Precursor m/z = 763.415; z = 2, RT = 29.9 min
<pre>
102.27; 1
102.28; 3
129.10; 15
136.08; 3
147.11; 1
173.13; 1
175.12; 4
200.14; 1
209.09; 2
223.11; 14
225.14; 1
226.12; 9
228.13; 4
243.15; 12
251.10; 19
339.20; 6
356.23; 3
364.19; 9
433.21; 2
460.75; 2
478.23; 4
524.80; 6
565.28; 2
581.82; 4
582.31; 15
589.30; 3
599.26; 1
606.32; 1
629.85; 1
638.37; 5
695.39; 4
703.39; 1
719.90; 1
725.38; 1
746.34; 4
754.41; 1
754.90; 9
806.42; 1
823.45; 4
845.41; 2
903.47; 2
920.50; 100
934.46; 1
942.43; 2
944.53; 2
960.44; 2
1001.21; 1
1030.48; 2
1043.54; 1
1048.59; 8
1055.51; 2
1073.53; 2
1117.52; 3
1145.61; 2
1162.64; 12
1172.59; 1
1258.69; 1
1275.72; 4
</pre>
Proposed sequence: SYLNKPQLPYFR 99%
Elemental formula: C73H108N18O18; Share of listed intensity explained: 84%; Bond coverage: 9 of 11; Species: Cellulophaga lytica
What each peak is:
- y1, 175.12
- y4, 582.31
- y5, 695.39
- y6, 823.45
- y7, 920.50
- y7^2, 460.75
- y8, 1048.59
- y8^2, 524.80
- y9, 1162.64
- y9^2, 581.82
- y10, 1275.72
- y10^2, 638.37
- y11^2, 719.90
- b2, 251.10
- b3, 364.19
- b4, 478.23
- b5, 606.32
- b8, 944.53
- y4-NH3, 565.28
- y6-NH3, 806.42
- y7-NH3, 903.47
- y9-NH3, 1145.61
- y10-NH3, 1258.69
- y10-NH3^2, 629.85
- b5-NH3, 589.30
- a2, 223.11
- precursor-H2O^2, 754.41
- precursor-NH3^2, 754.90
- internal-LN-CO, 200.14
- internal-PQ, 226.12
- internal-LN, 228.13
- internal-NK, 243.15
- internal-PQL, 339.20
- internal-LNK, 356.23
- immonium Y, 136.08

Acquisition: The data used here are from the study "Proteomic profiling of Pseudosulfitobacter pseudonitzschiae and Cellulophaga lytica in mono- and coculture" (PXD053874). Species in the dataset: Cellulophaga lytica and Pseudosulfitobacter pseudonitzschiae. Conditions of this sample: material: cells from agar colonies; medium: RMAR agar (1.2% agar). Proteolysis: trypsin. Fragment spectra were generated by HCD and measured on Orbitrap Exploris 480.